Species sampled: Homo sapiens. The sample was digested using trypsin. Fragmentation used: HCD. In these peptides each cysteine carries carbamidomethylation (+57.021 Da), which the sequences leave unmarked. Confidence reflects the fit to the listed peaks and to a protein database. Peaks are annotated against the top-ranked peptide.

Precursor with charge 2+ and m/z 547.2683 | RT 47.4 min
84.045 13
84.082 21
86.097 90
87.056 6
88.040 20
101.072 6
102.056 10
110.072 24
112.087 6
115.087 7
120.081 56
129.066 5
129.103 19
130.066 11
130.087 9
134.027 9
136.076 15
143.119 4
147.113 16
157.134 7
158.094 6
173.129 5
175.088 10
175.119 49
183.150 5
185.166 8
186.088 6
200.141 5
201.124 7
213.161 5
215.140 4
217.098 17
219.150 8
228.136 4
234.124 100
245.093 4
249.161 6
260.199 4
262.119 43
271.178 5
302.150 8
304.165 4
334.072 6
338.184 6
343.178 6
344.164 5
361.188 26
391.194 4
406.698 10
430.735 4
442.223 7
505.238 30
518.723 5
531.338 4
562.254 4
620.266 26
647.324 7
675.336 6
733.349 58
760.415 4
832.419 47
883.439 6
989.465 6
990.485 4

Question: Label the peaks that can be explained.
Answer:
Imm-L/I	86.10
a(1)	87.06
Imm-D	88.04
Imm-R-NH3	112.09
Imm-F	120.08
y(1)-NH3	158.09
y(1)	175.12
internal VL-CO	185.17
internal VL	213.16
a(2)	234.12
b(2)-NH3	245.09
b(2)	262.12
b(3)-H2O	343.18
b(3)-NH3	344.16
b(3)	361.19
y(3)	391.19
y(4)	505.24
y(5)	620.27
y(6)	733.35
y(7)	832.42

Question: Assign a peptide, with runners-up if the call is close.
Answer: {"NFVLDNTDR": "secure"}

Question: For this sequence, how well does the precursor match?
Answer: Referenced to the computed m/z of 547.2673, the error is +1.9 ppm.

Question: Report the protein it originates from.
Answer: Cap-specific mRNA (nucleoside-2'-O-)-methyltransferase 1 (CMTR1, Q8N1G2), residues 347 to 355.

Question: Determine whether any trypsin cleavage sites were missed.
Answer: None present.

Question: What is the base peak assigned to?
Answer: Ion: a(2). m/z: 234.124. Corresponds to the first 2 residues (NF), charge 1+, minus CO.